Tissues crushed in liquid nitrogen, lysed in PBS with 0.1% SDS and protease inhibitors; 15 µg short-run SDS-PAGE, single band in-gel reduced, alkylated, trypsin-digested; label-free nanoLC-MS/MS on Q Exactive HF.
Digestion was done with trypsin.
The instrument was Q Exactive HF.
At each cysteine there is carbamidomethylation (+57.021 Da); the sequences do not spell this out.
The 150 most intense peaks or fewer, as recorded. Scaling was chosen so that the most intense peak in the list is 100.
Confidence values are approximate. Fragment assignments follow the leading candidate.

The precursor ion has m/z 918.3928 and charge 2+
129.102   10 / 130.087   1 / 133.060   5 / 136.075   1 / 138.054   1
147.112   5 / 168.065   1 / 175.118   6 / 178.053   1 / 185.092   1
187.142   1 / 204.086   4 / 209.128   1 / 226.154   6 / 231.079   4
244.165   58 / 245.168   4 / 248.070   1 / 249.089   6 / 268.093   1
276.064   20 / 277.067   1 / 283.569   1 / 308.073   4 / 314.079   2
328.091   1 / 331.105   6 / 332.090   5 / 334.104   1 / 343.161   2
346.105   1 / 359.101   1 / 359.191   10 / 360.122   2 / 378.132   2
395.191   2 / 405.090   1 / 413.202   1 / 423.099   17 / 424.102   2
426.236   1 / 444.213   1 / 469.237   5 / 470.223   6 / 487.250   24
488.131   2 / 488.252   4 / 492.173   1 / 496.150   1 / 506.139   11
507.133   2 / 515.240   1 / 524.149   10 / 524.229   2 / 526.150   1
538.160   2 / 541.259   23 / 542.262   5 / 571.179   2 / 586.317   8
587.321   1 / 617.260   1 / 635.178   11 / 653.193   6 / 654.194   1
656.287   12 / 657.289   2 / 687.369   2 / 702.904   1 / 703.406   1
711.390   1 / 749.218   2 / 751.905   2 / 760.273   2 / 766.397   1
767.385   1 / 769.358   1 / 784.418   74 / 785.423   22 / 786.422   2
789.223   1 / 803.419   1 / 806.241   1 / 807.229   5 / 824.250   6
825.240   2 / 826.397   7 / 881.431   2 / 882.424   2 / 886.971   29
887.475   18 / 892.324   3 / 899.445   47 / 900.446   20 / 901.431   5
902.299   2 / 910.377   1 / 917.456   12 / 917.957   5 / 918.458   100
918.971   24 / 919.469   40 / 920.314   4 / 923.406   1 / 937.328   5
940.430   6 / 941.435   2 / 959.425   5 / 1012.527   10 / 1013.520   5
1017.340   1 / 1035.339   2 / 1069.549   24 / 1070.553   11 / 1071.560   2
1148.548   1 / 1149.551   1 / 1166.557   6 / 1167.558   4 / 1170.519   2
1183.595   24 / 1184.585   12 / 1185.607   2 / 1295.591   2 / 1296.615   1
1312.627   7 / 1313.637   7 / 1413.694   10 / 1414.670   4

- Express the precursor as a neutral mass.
  (m/z − 1.00728) × 2 = 1834.771 Da.

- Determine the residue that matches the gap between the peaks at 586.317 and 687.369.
  The difference is 101.052, which corresponds to threonine (T), residue mass 101.048.

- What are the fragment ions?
  y1 147.112
y2 244.165
y3 359.191
y4 487.250
y5 586.317
y6 687.369
y7 784.418
y8 899.445
y9 1012.527
y10 1069.549
y11 1183.595
y12 1312.627
y13 1413.694
b2 276.064
b3 423.099
b4 524.149
b5 653.193
b7 824.250
b8 937.328
y1-H2O 129.102
y1-NH3 130.087
y2-H2O 226.154
y4-H2O 469.237
y4-NH3 470.223
y7-NH3 767.385
y8-H2O 881.431
y11-NH3 1166.557
b3-CH4SO 359.101
b3-H2O 405.090
b4-H2O 506.139
b5-H2O 635.178
b6-H2O 749.218
b7-H2O 806.241
b7-NH3 807.229
b8-NH3 920.314
b9-NH3 1035.339
a2 248.070
a4 496.150
M(+15.99)T-H2O internal 231.079
M(+15.99)T internal 249.089
CM(+15.99) internal 308.073
VQD internal 343.161
M(+15.99)TE-H2O internal 360.122
M(+15.99)TE internal 378.132
DPTV internal 413.202
PTVQ internal 426.236
M(+15.99)TEN internal 492.173
CM(+15.99)TE internal 538.160
PTVQD internal 541.259
y2 13C 245.168
b2 13C 277.067
b3 13C 424.102
y4 13C 488.252
PTVQD internal 13C 542.262
y5 13C 587.321
b5 13C 654.194
y7 13C 785.423
y7 13C2 786.422
y8 13C 900.446
y10 13C 1070.553
y10 13C2 1071.560
y11-NH3 13C 1167.558
y12 13C 1313.637

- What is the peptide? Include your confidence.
  1. DCM(+15.99)TENGIDPTVQDPK - 0.99

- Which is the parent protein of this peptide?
  Putative odorant binding protein 28 (OBP28, G8B1N3), residues 28 to 43.